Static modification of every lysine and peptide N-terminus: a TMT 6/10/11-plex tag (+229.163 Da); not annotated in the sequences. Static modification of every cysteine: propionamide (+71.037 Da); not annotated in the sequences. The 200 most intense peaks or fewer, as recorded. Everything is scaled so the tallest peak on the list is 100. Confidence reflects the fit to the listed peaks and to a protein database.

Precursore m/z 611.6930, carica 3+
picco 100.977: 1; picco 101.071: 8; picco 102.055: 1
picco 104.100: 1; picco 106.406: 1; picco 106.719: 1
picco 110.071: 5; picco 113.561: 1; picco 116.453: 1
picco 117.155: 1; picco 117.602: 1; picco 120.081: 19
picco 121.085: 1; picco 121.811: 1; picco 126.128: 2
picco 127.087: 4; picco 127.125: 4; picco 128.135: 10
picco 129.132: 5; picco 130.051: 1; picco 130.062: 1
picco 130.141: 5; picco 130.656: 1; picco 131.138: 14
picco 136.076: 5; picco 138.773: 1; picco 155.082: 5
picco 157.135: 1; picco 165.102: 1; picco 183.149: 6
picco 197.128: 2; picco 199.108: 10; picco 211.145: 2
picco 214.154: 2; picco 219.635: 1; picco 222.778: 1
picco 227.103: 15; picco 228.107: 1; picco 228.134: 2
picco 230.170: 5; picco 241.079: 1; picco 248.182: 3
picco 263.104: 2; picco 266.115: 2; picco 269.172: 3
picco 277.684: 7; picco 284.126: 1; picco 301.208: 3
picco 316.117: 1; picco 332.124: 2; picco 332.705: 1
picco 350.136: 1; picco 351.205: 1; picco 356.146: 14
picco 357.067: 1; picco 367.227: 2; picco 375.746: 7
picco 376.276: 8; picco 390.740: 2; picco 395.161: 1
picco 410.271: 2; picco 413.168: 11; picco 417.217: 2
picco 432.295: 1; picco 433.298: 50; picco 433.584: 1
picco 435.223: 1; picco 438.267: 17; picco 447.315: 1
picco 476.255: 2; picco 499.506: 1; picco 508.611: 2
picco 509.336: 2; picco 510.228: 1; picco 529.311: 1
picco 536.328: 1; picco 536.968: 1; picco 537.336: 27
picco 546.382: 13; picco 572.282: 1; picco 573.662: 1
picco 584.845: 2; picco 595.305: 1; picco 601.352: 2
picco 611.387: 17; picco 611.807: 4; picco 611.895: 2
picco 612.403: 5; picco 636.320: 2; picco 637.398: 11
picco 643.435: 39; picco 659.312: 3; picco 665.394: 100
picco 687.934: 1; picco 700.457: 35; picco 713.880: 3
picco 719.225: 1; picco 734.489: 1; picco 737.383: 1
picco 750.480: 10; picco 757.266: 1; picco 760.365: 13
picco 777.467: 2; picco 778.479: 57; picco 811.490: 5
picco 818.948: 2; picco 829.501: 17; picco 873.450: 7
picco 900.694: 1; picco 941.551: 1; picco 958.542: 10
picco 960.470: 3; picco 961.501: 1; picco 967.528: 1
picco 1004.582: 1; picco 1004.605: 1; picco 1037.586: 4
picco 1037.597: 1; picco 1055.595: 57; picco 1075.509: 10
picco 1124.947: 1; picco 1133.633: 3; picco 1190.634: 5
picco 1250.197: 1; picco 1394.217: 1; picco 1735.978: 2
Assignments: 665.39 (b4) | 778.48 (b5) | 1055.60 (y8) | 433.30 (y2) | 643.44 (y4) | 700.46 (y5) | 537.34 (b3) | 438.27 (b2) | 829.50 (y6) | 227.10 (internal PE) | 131.14 (tag reporter) | 356.15 (internal PEE) | 546.38 (y3) | 637.40 (a4) | 413.17 (internal PEEG) | 750.48 (a5) | 128.14 (tag reporter) | 199.11 (internal PE-CO) | 958.54 (y7) | 101.07 (Imm-Q) | 376.28 (y1) | 183.15 (internal IP-CO) | 110.07 (Imm-H) | 230.17 (cleaved tag) | 811.49 (y6-H2O) | 1190.63 (b9) | 129.13 (tag reporter) | 155.08 (internal GP) | 130.14 (tag reporter) | 127.13 (tag reporter) | 127.09 (internal GP-CO) | 1037.59 (y8-H2O) | 269.17 (b3(2+)) | 301.21 (b1) | 126.13 (tag reporter) | 509.34 (a3) | 228.13 (internal VQ) | 211.15 (internal IP) | 266.12 (internal EGP-H2O) | 410.27 (a2) | 584.85 (y9(2+)) | 102.06 (Imm-E) | 1004.58 (b7) | 316.12 (internal EEG) | 219.64 (b2(2+)) | 228.11 (internal PE isotope) | 284.13 (internal EGP)
Peptide: AHVQIPEEGPIGK
Match probability: 0.99
Precursor error: +0.5 ppm | Bond coverage: 12 of 12 | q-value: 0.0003 | Species: Mus musculus | Neutral mass: 1832.057 Da | Order not shown by the fragments: none

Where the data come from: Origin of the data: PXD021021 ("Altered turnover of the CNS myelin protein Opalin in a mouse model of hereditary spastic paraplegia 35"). The specimen is from Mus musculus. The sample: material: brain myelin; mixed conditions: wild type and FA2H knockout at 6, 13 and 17 months. The digest was prepared with trypsin. The instrument used was LTQ Orbitrap Velos. These are deconvoluted peaks, so an ion of higher charge, the precursor included, can appear at its 1+ m/z.